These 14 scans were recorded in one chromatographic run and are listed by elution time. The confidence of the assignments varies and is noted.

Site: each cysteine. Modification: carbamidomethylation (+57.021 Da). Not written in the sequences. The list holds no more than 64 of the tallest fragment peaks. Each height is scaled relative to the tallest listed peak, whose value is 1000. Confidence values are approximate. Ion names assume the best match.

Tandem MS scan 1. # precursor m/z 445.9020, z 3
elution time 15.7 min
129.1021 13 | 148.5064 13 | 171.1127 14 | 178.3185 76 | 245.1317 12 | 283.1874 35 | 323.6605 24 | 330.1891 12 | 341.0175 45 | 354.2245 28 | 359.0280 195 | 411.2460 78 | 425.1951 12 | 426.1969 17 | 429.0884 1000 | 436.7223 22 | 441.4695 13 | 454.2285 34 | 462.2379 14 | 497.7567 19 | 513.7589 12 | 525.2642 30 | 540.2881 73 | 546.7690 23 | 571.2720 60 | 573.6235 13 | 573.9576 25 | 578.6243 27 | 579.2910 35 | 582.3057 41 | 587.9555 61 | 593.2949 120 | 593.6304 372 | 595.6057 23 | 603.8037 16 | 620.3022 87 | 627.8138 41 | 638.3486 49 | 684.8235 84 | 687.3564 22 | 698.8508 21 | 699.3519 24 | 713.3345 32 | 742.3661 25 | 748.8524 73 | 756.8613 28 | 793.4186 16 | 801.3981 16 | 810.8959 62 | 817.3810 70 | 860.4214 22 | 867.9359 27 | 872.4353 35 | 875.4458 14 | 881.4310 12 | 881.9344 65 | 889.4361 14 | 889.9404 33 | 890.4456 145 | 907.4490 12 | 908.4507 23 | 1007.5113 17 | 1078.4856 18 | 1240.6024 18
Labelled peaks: 129.1021 (y1-H2O), 330.1891 (z4), 603.8037 (c11(2+)), 793.4186 (c6), 908.4507 (c7), 1007.5113 (c8), 1078.4856 (z10)
Proposed peptides: {"LKDYQQDVAAGK": "90%"}

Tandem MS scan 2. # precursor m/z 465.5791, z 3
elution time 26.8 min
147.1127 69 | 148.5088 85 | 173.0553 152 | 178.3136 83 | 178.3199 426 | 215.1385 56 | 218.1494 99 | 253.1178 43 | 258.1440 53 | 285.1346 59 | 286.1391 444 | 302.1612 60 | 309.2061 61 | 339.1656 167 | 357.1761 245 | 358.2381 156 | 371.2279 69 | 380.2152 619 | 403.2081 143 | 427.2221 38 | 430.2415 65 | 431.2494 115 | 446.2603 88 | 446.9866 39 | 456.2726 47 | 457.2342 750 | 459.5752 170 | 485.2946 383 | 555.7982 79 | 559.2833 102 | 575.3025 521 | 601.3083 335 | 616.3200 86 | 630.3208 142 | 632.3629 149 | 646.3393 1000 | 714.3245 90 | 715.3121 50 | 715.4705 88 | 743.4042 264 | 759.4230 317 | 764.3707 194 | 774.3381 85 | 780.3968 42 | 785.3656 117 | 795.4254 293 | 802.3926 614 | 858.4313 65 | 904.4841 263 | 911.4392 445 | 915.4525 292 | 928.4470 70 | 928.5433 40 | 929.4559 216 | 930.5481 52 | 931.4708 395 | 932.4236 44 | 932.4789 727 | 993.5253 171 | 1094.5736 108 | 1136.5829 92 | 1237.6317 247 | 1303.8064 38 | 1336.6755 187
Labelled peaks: 285.1346 (b2), 302.1612 (c2), 403.2081 (c3), 459.5752 (precursor-H2O(3+)), 485.2946 (z4), 555.7982 (y9(2+)), 601.3083 (c5), 616.3200 (z10(2+)), 632.3629 (z5), 764.3707 (c6), 795.4254 (z6), 911.4392 (c7), 993.5253 (z8), 1094.5736 (z9), 1136.5829 (c9), 1237.6317 (c10)
Proposed peptides: {"FHTTPYFKPTR": "99%"}

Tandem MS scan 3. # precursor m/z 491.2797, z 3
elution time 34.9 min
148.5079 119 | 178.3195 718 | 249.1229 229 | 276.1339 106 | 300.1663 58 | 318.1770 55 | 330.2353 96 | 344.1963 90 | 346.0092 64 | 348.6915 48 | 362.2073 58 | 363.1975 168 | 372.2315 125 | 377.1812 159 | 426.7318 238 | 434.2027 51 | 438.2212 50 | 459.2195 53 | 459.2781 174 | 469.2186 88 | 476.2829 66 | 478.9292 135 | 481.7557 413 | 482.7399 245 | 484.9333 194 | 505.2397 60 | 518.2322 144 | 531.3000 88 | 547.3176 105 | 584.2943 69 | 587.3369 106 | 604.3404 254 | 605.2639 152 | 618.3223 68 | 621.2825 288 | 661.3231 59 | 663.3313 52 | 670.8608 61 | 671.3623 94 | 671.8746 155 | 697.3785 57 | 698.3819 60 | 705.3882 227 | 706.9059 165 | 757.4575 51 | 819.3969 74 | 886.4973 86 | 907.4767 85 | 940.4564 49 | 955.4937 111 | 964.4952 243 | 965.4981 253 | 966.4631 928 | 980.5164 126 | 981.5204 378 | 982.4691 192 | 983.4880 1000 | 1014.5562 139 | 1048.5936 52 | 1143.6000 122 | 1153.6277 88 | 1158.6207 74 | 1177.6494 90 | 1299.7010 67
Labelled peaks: 330.2353 (c2), 344.1963 (y9(3+)), 459.2781 (c3), 587.3369 (c4), 671.8746 (c11(2+)), 757.4575 (z7), 886.4973 (z8), 1014.5562 (z9), 1143.6000 (z10), 1158.6207 (c9), 1299.7010 (z11)
Proposed peptides: {"RREQEILDTALK": "90%"}

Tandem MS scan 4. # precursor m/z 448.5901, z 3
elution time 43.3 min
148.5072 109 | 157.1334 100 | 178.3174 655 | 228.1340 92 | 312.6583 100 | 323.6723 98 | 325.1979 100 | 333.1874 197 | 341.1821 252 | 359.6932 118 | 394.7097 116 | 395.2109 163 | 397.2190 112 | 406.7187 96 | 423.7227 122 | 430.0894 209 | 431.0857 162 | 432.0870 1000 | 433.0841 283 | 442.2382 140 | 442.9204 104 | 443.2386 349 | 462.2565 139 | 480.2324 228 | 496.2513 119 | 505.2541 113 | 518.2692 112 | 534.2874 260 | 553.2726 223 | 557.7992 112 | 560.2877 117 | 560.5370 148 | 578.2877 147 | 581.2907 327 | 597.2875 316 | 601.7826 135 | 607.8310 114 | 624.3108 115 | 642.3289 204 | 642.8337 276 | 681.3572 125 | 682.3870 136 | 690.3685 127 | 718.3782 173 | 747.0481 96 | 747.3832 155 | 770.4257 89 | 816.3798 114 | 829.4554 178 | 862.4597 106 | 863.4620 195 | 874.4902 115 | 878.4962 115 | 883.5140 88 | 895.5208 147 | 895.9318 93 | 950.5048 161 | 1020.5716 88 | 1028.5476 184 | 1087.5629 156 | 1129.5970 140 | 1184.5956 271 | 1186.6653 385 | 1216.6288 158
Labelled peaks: 325.1979 (c3), 462.2565 (c4), 607.8310 (z11(2+)), 690.3685 (c6), 770.4257 (z7), 874.4902 (c8), 883.5140 (z8), 1020.5716 (z9), 1186.6653 (c11)
Proposed peptides: {"LHGHLDLAALQR": "90%"}
Probable co-eluting peptide: KCLFPAAGYGTR (3+), giving 333.1874 (y3), 496.2513 (y4), 553.2726 (y5), 624.3108 (y6)

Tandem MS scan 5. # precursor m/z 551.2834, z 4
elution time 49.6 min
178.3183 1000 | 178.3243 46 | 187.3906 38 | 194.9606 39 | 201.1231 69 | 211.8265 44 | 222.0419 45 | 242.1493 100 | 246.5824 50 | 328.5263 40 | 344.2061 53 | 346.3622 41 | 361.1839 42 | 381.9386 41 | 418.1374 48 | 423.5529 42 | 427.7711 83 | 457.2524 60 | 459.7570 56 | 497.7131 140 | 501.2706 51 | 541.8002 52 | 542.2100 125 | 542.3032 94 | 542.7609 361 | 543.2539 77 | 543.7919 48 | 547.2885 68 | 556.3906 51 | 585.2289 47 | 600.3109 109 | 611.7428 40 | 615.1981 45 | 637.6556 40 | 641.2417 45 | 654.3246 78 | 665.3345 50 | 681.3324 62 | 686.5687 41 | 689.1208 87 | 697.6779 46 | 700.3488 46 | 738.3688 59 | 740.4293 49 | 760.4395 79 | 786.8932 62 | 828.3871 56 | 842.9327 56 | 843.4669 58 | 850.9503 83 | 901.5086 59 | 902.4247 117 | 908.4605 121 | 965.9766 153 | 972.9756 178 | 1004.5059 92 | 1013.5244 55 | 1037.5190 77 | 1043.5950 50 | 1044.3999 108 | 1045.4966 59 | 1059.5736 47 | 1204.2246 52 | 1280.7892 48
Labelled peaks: 201.1231 (y2-NH3), 242.1493 (b2), 600.3109 (z11(2+)), 654.3246 (y17(3+)), 760.4395 (c6), 842.9327 (z15(2+)), 843.4669 (z8), 850.9503 (y15(2+)), 908.4605 (c15(2+)), 965.9766 (c16(2+)), 972.9756 (z17(2+)), 1004.5059 (c8)
Proposed peptides: {"LQEMLKDENNQLKVDDAAK": "90%"}

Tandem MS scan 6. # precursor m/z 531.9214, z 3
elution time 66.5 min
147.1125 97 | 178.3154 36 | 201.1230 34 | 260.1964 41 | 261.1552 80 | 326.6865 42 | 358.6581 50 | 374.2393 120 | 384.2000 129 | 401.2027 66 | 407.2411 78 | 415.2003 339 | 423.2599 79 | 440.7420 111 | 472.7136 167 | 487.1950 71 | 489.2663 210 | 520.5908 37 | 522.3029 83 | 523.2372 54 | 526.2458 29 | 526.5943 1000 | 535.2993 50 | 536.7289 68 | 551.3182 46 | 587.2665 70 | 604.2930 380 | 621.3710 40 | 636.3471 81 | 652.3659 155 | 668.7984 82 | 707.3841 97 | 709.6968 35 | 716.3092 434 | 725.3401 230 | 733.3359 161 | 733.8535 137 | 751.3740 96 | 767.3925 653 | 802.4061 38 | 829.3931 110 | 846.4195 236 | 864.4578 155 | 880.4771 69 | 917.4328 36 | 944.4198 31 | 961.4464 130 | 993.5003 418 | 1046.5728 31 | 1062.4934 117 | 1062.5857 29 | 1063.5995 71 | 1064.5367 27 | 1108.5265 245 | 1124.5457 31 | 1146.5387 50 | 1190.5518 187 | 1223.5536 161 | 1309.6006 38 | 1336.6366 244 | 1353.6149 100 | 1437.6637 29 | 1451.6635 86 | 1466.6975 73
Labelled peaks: 487.1950 (b8(2+)), 522.3029 (y4), 526.2458 (precursor-NH3(3+)), 536.7289 (b9(2+)), 621.3710 (y5)
Proposed peptides: {"THCTDPNFVAYLR": "60%", "something else": "40%"}
Probable co-eluting peptide: KDLDDEIDTQYLK (3+), giving 147.1125 (y1), 260.1964 (y2), 423.2599 (y3), 551.3182 (y4), 587.2665 (b5), 652.3659 (y5), 716.3092 (b6), 767.3925 (y6), 829.3931 (b7), 880.4771 (y7), 944.4198 (b8), 1124.5457 (y9)

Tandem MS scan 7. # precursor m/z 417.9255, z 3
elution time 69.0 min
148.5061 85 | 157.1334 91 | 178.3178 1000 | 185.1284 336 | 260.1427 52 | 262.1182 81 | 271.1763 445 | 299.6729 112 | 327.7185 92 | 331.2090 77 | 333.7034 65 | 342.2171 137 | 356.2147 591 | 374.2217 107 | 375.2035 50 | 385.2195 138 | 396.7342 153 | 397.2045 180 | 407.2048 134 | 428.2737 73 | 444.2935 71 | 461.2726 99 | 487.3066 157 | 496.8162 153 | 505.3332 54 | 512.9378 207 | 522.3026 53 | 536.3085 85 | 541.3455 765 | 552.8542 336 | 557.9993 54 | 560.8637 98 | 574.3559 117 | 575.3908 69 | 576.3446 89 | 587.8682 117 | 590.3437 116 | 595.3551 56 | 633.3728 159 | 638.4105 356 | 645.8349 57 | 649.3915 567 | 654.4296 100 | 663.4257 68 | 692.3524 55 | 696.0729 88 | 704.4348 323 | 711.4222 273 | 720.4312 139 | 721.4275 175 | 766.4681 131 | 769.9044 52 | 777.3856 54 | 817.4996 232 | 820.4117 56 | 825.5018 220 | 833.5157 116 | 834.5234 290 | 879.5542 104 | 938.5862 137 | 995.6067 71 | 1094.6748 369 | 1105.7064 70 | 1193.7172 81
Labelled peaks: 260.1427 (b2), 271.1763 (y5(2+)), 299.6729 (b5(2+)), 327.7185 (y6(2+)), 331.2090 (y3), 356.2147 (b6(2+)), 374.2217 (c3), 428.2737 (z4), 444.2935 (y4), 487.3066 (c4), 496.8162 (y9(2+)), 541.3455 (y5), 552.8542 (z10(2+)), 560.8637 (y10(2+)), 638.4105 (z6), 654.4296 (y6), 711.4222 (b6), 766.4681 (z7), 825.5018 (c7), 879.5542 (z8), 938.5862 (c8), 995.6067 (c9), 1094.6748 (c10), 1105.7064 (z10+H)
Proposed peptides: {"MKPIQLPLGVR": "99%"}

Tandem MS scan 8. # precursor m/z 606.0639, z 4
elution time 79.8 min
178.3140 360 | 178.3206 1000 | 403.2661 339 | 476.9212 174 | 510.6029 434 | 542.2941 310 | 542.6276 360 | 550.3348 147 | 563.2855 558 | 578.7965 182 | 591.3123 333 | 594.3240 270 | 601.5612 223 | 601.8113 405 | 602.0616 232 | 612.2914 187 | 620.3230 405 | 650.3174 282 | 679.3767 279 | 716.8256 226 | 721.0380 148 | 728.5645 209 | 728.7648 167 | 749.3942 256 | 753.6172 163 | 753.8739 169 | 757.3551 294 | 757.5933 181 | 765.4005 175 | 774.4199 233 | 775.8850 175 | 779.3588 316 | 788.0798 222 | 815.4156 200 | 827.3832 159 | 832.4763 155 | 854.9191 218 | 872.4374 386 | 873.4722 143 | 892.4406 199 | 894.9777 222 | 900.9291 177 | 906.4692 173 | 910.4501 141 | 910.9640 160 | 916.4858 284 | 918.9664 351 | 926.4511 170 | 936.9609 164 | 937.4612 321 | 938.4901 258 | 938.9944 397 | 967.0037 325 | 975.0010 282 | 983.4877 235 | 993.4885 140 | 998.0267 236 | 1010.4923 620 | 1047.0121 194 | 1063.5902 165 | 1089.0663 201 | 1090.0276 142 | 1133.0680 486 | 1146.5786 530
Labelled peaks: 403.2661 (c4), 476.9212 (b13(3+)), 510.6029 (b14(3+)), 550.3348 (c5), 563.2855 (y5), 591.3123 (b16(3+)), 601.5612 (precursor-H2O(4+)), 601.8113 (precursor-NH3(4+)), 602.0616 (precursor-NH3(4+) iso1), 620.3230 (b17(3+)), 650.3174 (y6), 679.3767 (c6), 765.4005 (b14(2+)), 779.3588 (y7), 815.4156 (z15(2+)), 872.4374 (z16(2+)), 892.4406 (y8), 894.9777 (c16(2+)), 936.9609 (z17(2+)), 937.4612 (z17(2+) iso1), 938.4901 (c17(2+)), 938.9944 (c17(2+) iso1), 967.0037 (c18(2+)), 993.4885 (y9), 1010.4923 (z18(2+)), 1047.0121 (y19(2+)), 1089.0663 (c20(2+)), 1146.5786 (c21(2+))
Proposed peptides: {"KVTGFENKDPVNVTLESGMLDK": "99%"}

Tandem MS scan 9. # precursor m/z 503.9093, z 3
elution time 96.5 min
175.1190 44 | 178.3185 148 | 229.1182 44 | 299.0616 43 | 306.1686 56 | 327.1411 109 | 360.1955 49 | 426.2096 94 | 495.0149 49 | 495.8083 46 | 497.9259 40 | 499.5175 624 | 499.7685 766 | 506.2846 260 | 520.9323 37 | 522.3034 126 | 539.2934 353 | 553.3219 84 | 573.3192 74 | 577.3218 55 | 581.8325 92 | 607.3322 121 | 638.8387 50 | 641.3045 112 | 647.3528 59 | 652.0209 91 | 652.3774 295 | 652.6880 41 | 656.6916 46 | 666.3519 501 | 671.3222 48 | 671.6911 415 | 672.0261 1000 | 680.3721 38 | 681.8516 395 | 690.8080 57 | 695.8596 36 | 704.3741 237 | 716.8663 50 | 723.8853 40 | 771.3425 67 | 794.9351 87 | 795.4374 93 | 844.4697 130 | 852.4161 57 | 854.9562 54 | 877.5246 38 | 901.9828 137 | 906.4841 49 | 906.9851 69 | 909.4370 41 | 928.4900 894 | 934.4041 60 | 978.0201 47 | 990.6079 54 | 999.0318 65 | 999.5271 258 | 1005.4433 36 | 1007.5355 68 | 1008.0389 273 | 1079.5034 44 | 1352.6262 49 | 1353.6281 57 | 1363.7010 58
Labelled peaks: 175.1190 (y1), 229.1182 (b2), 506.2846 (z4), 522.3034 (y4), 577.3218 (z5), 641.3045 (y10(2+)), 690.8080 (z11(2+)), 771.3425 (c6), 934.4041 (c7), 1005.4433 (c8), 1079.5034 (z9), 1352.6262 (c11), 1353.6281 (c11 iso1)
Proposed peptides: {"LDWDSHYAFSLR": "90%"}

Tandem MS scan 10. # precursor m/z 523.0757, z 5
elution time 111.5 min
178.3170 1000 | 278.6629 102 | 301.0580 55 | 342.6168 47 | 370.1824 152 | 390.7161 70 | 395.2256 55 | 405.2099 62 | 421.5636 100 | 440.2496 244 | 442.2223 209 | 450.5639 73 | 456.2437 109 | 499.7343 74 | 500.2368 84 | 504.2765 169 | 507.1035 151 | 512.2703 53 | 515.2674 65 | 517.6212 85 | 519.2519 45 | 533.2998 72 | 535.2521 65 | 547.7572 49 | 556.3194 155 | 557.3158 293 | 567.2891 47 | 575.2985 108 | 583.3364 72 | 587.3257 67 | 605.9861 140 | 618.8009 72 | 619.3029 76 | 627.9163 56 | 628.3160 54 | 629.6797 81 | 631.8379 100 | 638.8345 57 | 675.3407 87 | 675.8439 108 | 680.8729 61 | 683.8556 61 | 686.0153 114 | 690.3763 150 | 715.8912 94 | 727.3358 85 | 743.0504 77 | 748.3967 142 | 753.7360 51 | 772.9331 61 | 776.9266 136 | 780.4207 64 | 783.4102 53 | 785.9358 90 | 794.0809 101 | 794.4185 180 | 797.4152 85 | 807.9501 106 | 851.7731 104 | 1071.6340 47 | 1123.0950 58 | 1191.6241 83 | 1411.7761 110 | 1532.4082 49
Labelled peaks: 278.6629 (y5(2+)), 370.1824 (c3), 421.5636 (y11(3+)), 442.2223 (c7(2+)), 450.5639 (b12(3+)), 456.2437 (c12(3+)), 499.7343 (c8(2+)), 500.2368 (c8(2+) iso1), 535.2521 (c9(2+)), 556.3194 (y5), 567.2891 (z10(2+)), 575.2985 (y10(2+)), 605.9861 (c16(3+)), 618.8009 (b11(2+)), 619.3029 (b11(2+) iso1), 631.8379 (y11(2+)), 675.3407 (b12(2+)), 675.8439 (b12(2+) iso1), 683.8556 (c12(2+)), 686.0153 (b18(3+)), 715.8912 (z13(2+)), 727.3358 (c6), 743.0504 (c20(3+)), 748.3967 (z20(3+)), 753.7360 (y20(3+)), 794.0809 (z21(3+)), 794.4185 (z21(3+) iso1), 797.4152 (z7), 807.9501 (z15(2+))
Proposed peptides: {"SQHELDRDALALLAQHAWPGNIR": "99%"}

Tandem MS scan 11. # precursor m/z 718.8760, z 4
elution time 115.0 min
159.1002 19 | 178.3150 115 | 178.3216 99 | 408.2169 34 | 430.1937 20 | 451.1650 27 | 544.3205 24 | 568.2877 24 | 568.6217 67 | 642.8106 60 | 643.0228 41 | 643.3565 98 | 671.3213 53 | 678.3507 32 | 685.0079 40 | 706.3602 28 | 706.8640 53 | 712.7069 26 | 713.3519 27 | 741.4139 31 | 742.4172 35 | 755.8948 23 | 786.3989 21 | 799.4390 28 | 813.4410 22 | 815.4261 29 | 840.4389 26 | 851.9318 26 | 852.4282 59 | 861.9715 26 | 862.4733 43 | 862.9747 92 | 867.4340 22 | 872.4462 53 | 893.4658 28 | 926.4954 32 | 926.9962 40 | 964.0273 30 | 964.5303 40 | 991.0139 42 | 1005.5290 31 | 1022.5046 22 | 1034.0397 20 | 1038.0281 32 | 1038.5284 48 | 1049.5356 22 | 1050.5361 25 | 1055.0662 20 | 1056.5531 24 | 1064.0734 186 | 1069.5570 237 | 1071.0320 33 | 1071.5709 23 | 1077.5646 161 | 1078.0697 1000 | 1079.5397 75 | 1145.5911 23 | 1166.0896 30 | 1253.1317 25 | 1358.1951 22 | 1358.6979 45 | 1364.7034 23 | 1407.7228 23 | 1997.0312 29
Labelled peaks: 159.1002 (z1), 544.3205 (c4), 799.4390 (z7), 867.4340 (c14(2+)), 893.4658 (c7), 926.4954 (z16(2+)), 926.9962 (z16(2+) iso1), 991.0139 (z17(2+)), 1022.5046 (c8), 1038.0281 (c17(2+)), 1038.5284 (c17(2+) iso1), 1071.0320 (b18-H2O(2+)), 1253.1317 (c21(2+)), 1358.1951 (c23(2+)), 1358.6979 (c23(2+) iso1), 1364.7034 (z23(2+)), 1997.0312 (y17)
Proposed peptides: {"QRIEAMFEASRPHYLIDTITDLPR": "90%"}

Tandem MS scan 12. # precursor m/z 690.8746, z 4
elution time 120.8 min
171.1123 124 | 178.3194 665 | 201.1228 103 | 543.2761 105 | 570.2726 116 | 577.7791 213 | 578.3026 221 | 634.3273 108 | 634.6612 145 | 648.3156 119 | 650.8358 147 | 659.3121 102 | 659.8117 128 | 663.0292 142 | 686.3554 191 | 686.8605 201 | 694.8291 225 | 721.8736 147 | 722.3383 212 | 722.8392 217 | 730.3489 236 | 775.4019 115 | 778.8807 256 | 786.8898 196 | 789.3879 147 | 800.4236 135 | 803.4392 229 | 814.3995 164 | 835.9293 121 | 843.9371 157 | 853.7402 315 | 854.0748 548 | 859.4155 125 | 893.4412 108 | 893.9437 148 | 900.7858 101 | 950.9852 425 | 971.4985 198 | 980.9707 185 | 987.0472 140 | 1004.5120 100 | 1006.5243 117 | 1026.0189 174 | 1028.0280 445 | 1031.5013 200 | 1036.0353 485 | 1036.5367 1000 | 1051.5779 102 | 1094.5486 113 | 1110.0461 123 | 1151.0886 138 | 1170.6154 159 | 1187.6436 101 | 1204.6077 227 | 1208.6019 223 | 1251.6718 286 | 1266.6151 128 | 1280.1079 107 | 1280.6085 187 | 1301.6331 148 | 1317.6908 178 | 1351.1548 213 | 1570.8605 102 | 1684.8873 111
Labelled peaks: 171.1123 (b2), 578.3026 (y10(2+)), 789.3879 (c7), 803.4392 (b15(2+)), 987.0472 (z18(2+)), 1170.6154 (b22-NH3(2+)), 1187.6436 (c22(2+)), 1251.6718 (c23(2+))
Proposed peptides: {"VAFDPNQRPVGIPTIPGNLEQLQEK": "30%", "VAFDPNQRPVGIPTLPGNLEQLQEK": "30%", "something else": "40%"}

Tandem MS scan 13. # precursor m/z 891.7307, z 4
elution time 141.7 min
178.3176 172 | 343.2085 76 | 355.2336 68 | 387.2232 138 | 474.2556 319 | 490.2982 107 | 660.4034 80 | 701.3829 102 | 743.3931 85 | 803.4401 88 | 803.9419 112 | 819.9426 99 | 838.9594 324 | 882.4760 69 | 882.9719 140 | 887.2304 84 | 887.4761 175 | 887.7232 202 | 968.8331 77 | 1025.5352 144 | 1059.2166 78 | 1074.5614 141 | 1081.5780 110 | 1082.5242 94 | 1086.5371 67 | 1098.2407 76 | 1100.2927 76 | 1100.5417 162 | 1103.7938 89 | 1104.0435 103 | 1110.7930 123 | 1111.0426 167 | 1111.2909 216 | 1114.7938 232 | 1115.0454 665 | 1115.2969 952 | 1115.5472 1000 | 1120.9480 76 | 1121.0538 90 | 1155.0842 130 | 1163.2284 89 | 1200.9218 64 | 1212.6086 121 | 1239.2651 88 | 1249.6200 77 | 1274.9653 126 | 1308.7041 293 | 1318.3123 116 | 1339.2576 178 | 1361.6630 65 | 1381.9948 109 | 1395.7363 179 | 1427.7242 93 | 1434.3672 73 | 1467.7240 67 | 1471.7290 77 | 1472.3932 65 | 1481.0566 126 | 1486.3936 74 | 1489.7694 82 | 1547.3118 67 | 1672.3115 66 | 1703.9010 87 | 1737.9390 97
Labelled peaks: 490.2982 (y4), 660.4034 (y6), 701.3829 (y14(2+)), 887.2304 (precursor-H2O(4+)), 887.4761 (precursor-NH3(4+)), 887.7232 (precursor-NH3(4+) iso1), 968.8331 (b28(3+)), 1025.5352 (b30(3+)), 1059.2166 (b31(3+)), 1489.7694 (c29(2+)), 1703.9010 (c33(2+))
Proposed peptides: {"REIMQHIAPLGPVYQAGTLSGNPLAM(ox)AAGLTTLR": "35%", "REIM(ox)QHIAPLGPVYQAGTLSGNPLAMAAGLTTLR": "25%", "something else": "40%"}
Probable co-eluting peptide: QLIQQNGLWQVSPLAS (2+), giving 355.2336 (b3), 387.2232 (y4), 474.2556 (y5), 1081.5780 (b9), 1308.7041 (b11), 1395.7363 (b12), 1427.7242 (y13)

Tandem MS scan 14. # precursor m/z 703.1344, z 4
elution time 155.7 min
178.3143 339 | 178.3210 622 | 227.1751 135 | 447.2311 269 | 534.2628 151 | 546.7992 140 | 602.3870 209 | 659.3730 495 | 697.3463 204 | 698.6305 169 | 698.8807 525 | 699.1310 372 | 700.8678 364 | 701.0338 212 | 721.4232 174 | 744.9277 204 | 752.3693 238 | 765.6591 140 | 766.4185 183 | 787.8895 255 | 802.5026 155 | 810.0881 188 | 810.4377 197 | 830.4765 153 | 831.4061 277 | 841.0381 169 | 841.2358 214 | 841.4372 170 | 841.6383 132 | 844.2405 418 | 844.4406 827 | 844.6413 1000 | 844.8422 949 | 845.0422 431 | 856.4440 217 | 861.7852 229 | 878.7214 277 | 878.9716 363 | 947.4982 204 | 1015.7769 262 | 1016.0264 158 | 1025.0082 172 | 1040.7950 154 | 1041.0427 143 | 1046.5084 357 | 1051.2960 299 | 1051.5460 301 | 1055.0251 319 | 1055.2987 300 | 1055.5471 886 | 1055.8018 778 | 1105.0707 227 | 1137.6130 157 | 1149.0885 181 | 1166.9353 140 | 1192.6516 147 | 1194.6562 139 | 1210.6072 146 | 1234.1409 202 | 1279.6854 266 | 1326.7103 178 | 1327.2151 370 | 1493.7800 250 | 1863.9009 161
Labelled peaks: 227.1751 (b2), 546.7992 (z10(2+)), 602.3870 (c6), 659.3730 (z12(2+)), 698.6305 (precursor-H2O(4+)), 698.8807 (precursor-NH3(4+)), 699.1310 (precursor-NH3(4+) iso1), 721.4232 (z7), 766.4185 (z14(2+)), 802.5026 (c8), 856.4440 (z24(3+)), 861.7852 (y24(3+)), 947.4982 (z17(2+)), 1105.0707 (z20(2+)), 1137.6130 (c21(2+)), 1192.6516 (c11), 1279.6854 (c12), 1326.7103 (c25(2+)), 1327.2151 (c25(2+) iso1), 1493.7800 (c14)
Proposed peptides: {"ILTGLSSIDQFSDVKPELEALLGAHR": "90%"}

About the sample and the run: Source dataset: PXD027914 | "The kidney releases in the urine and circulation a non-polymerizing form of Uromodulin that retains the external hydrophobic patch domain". Proteins were subjected to digestion with trypsin. The spectra were recorded with EThcD fragmentation.